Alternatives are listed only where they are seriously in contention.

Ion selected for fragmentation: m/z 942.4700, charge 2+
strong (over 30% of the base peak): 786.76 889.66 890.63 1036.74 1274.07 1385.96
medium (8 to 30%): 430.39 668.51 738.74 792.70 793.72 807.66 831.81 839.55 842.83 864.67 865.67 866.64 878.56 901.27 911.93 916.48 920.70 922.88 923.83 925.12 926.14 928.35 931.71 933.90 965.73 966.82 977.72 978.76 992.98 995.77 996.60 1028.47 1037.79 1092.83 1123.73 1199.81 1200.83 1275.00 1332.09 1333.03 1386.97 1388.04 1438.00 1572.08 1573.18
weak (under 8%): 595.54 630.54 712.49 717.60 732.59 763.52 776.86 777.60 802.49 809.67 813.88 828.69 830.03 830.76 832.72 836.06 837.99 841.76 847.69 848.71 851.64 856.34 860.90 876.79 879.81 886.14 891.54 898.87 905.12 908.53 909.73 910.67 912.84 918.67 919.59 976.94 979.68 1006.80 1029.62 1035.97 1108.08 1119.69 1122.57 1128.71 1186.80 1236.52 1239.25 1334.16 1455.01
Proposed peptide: QAISVWYFPPEIDYR
Match confidence: confident
Modifications: none
Elemental formula: C91H126N20O24
Error: +0.0 ppm
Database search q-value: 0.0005
Order not shown by the fragments: A2-I3, S4-V5, P10-R15
Peak assignments:
y6 792.70
y7 +P 889.66
y8 +F 1036.74
y9 +Y 1199.81
y10 +W 1385.96
y12 +SV 1572.08
y12^2+ 786.76
y14^2+ +AI 878.56
b7 848.71
b8 +F 995.77
b9 +P 1092.83
b6-17 668.51
b7-18 830.76
b8-18 977.72
b8-17 978.76
prec-18^2+ 933.90
y7 13C 890.63
b8-17 13C 979.68
b8 13C 996.60
y8 13C 1037.79
y9 13C 1200.83
y10 13C 1386.97
y12 13C 1573.18

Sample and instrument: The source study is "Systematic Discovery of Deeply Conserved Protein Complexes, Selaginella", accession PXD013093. Source species: Selaginella moellendorffii. Cleaved with trypsin. Spectra from Orbitrap Fusion Lumos. Fragments were measured at unit resolution, so match them within 0.5 m/z.